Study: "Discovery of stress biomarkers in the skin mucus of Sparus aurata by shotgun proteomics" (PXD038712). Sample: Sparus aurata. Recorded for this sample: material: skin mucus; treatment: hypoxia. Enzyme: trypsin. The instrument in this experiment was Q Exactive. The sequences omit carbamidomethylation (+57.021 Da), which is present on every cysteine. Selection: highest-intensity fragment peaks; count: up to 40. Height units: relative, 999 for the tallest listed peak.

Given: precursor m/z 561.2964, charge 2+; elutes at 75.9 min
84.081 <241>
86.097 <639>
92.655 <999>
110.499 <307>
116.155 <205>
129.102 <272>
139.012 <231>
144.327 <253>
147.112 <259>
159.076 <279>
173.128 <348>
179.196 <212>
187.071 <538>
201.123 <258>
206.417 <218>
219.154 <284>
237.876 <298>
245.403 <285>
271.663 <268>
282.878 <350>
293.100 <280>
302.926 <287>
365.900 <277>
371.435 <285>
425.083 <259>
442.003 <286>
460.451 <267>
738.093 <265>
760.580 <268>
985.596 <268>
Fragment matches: none made
Candidate: unknown
Observed mass: 1120.578 Da